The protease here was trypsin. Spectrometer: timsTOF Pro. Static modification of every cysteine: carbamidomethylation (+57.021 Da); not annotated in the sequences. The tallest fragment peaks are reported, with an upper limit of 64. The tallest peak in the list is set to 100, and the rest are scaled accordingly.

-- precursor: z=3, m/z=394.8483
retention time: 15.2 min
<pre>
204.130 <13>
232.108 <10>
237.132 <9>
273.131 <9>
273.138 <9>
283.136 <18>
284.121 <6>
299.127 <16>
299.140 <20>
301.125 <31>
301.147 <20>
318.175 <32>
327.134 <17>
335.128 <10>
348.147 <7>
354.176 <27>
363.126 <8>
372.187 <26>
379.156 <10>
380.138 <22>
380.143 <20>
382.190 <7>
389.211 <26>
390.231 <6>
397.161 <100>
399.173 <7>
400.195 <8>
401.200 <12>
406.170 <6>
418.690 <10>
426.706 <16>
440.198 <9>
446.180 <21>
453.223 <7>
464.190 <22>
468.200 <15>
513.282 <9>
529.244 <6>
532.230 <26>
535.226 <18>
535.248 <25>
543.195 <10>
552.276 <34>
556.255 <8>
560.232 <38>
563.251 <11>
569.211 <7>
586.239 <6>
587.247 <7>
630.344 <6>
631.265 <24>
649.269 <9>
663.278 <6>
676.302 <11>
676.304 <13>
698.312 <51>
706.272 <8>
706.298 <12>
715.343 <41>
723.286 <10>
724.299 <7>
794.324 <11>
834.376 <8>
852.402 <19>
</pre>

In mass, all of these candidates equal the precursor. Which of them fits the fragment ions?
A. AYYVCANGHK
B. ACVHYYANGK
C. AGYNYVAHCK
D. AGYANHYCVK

B, i.e. ACVHYYANGK.

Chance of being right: 0.99
Peak assignments: 318.175 [y3], 389.211 [y4], 552.276 [y5], 715.343 [y6], 852.402 [y7], 426.706 [y7^2], 556.255 [y9^2], 468.200 [b4], 631.265 [b5], 794.324 [b6], 301.147 [y3-NH3], 372.187 [y4-NH3], 535.248 [y5-NH3], 698.312 [y6-NH3], 397.161 [int CVH], 400.195 [int VHY], 406.170 [int YANG], 464.190 [int HYY], 535.226 [int HYYA]